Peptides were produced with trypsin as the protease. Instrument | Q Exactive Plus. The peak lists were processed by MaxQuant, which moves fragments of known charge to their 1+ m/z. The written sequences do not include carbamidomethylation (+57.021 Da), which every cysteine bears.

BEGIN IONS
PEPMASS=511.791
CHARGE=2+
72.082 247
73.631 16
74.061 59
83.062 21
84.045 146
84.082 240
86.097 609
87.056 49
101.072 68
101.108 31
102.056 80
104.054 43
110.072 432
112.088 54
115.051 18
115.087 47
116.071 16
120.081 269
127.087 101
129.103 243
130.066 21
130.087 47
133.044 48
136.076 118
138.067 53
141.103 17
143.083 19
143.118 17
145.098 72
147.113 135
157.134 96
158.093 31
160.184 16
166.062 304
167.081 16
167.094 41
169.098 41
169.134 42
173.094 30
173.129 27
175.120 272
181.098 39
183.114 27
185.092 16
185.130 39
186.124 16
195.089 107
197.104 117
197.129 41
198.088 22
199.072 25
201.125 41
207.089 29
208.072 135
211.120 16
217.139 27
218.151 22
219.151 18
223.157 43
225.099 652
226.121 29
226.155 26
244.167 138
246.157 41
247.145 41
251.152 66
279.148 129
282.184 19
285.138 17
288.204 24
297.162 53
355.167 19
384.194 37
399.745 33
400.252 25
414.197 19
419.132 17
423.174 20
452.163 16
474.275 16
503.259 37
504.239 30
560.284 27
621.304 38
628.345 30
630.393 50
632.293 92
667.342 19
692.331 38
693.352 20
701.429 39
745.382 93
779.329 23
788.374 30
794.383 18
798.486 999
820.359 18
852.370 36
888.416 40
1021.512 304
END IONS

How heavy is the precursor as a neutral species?
The m/z less the proton mass (1.00728), all multiplied by 2, is 1021.567 Da.

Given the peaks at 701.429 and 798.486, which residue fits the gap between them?
Taking the difference yields 97.057, in agreement with proline (P), residue mass 97.053.

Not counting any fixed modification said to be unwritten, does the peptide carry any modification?
None.

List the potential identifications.
SHPALTQLR
Estimated confidence: 95%

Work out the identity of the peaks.
m/z 175.120: y1
m/z 288.204: y2
m/z 630.393: y5
m/z 701.429: y6
m/z 798.486: y7
m/z 399.745: y7++
m/z 225.099: b2
m/z 158.093: y1-NH3
m/z 207.089: b2-H2O
m/z 197.104: a2
m/z 282.184: internal PAL
m/z 74.061: Imm-T
m/z 84.045: Imm-Q-NH3
m/z 86.097: Imm-L/I
m/z 101.072: Imm-Q
m/z 110.072: Imm-H
m/z 112.088: Imm-R-NH3

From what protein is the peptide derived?
Chorismate pyruvate-lyase (ubiC, A0A6S5JE16), residues 2 to 10.

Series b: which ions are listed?
b2.

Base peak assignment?
Peak m/z 798.486 -> y7: the last 7 residues (PALTQLR), charge 1+.

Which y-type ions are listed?
y1, y2, y5, y6 and y7.